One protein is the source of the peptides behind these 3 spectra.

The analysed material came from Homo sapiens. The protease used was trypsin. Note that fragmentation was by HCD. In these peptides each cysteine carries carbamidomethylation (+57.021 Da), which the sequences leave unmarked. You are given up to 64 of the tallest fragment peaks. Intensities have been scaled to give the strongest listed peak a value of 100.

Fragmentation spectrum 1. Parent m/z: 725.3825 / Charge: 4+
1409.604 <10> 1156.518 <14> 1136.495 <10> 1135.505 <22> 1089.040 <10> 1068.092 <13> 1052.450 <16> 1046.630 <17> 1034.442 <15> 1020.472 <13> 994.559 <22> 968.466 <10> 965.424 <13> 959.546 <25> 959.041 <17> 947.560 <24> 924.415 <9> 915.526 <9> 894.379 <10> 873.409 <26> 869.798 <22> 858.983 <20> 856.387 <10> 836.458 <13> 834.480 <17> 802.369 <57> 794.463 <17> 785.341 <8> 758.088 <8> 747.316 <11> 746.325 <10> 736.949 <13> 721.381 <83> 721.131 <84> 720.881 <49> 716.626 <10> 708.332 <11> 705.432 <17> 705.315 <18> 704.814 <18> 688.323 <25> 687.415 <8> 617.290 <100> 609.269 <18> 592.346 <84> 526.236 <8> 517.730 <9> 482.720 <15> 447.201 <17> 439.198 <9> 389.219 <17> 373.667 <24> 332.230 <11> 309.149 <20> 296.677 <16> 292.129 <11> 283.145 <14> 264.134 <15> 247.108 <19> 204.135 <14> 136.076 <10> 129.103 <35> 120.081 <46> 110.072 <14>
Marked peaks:
- y2 +GK, 204.135
- y3 +K, 332.230
- y5 +PY, 592.346
- y5^2, 296.677
- y6 +I, 705.432
- y7 +E, 834.480
- y8 +L, 947.560
- y9 +V, 1046.630
- y12^2 +QAK, 687.415
- y13^2 +V, 736.949
- y14^2 +D, 794.463
- y15^2 +E, 858.983
- y16^2 +L, 915.526
- y17^2 +S, 959.041
- y18^2 +A, 994.559
- y19^2 +F, 1068.092
- y20^3 +H, 758.088
- y23^3 +TSF, 869.798
- b2 +QY, 292.129
- y1-H2O, 129.103
- b5-H2O, 609.269
- b6-H2O, 746.325
- b6-NH3, 747.316
- b6-H2O^2, 373.667
- b7-NH3, 894.379
- b7-H2O^2, 447.201
- b8-NH3, 965.424
- b8-H2O^2, 482.720
- b9-NH3, 1052.450
- b9-H2O^2, 526.236
- b12-NH3, 1409.604
- b12-H2O^2, 704.814
- b12-NH3^2, 705.315
- b19-NH3^2, 1089.040
- a2, 264.134
- precursor-H2O^4, 720.881
- precursor-NH3^4, 721.131
- PYK internal, 389.219
- imm H, 110.072
- imm F, 120.081
- imm Y, 136.076
- precursor-NH3^4 13C, 721.381
- y17^2 13C, 959.546
Suggested sequence: QYTSFHFASLEDVQAKVLEIPYKGK [confident]

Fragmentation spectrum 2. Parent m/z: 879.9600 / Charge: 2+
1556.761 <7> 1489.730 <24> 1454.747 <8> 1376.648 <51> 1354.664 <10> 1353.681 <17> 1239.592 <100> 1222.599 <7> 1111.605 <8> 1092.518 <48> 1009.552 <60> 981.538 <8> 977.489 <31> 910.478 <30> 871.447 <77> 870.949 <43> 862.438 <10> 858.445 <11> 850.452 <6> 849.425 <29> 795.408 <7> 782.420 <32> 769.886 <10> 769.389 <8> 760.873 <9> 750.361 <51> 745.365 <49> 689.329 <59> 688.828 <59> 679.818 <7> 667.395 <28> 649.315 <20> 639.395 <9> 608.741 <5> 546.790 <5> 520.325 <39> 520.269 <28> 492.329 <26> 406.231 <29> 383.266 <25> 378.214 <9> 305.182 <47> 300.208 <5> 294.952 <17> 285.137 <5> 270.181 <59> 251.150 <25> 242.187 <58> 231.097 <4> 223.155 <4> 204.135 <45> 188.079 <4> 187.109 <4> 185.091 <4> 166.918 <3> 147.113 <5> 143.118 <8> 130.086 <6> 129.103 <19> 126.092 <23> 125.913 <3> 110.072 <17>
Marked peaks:
- y1 +K, 147.113
- y2 +G, 204.135
- y3 +T, 305.182
- y4 +T, 406.231
- y5 +N, 520.269
- y6 +E, 649.315
- y7 +T, 750.361
- y8 +V, 849.425
- y9 +Q, 977.489
- y10 +D, 1092.518
- y11 +F, 1239.592
- y12 +H, 1376.648
- y12^2, 688.828
- y13 +L, 1489.730
- y13^2, 745.365
- b2 +[Acetyl]-KV, 270.181
- b3 +L, 383.266
- b4 +H, 520.325
- b5 +F, 667.395
- b6 +D, 782.420
- b7 +Q, 910.478
- b8 +V, 1009.552
- b11 +TEN, 1353.681
- y1-H2O, 129.103
- y1-NH3, 130.086
- y2-NH3, 187.109
- y12-H2O^2, 679.818
- b9-H2O^2, 546.790
- b10-NH3, 1222.599
- b13-H2O^2, 769.389
- b13-NH3^2, 769.886
- a1, 143.118
- a2, 242.187
- a4, 492.329
- a5, 639.395
- precursor-H2O^2, 870.949
- precursor-NH3^2, 871.447
- LH-CO internal, 223.155
- TE internal, 231.097
- LH internal, 251.150
- HF internal, 285.137
- imm H, 110.072
- y12^2 13C, 689.329
Suggested sequence: [Acetyl]-KVLHFDQVTENTTGK [confident]

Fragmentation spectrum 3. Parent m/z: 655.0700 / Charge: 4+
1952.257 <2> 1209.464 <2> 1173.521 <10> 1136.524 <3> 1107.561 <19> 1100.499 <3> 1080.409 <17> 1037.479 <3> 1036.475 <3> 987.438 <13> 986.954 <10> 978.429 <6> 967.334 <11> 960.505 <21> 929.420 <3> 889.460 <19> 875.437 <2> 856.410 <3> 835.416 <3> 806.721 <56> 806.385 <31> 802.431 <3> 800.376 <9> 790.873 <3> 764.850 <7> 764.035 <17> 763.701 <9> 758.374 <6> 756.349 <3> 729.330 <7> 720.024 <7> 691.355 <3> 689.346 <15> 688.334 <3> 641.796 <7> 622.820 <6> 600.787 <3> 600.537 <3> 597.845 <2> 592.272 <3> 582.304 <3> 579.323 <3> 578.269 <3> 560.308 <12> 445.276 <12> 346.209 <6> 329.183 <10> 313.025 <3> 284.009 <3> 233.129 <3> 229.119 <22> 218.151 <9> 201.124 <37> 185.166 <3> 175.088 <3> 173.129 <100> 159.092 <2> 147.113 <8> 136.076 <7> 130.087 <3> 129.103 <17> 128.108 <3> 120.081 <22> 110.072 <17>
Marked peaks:
- y1 +K, 147.113
- y2 +A, 218.151
- y3 +Q, 346.209
- y4 +V, 445.276
- y5 +D, 560.308
- y6 +E, 689.346
- y7 +L, 802.431
- y8 +S, 889.460
- y9 +A, 960.505
- y10 +F, 1107.561
- y11^2 +H, 622.820
- y18^3, 720.024
- y19^3 +M, 763.701
- y20^3 +Q, 806.385
- b2 +SI, 201.124
- b3 +Q, 329.183
- b7, 875.437
- b19^2, 1136.524
- y1-H2O, 129.103
- y1-NH3, 130.087
- a2, 173.129
- imm H, 110.072
- imm F, 120.081
- imm Y, 136.076
- y19^3 13C, 764.035
- y20^3 13C, 806.721
Suggested sequence: SIQMMRQYTSFHFASLEDVQAK [confident]

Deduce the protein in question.
Serpin B3 (SERPINB3, P29508).

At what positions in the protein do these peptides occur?
KVLHFDQVTENTTGK (55-69), SIQMMRQYTSFHFASLEDVQAK (209-230), QYTSFHFASLEDVQAKVLEIPYKGK (215-239).

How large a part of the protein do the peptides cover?
Out of 390 residues, 46; that is 12%.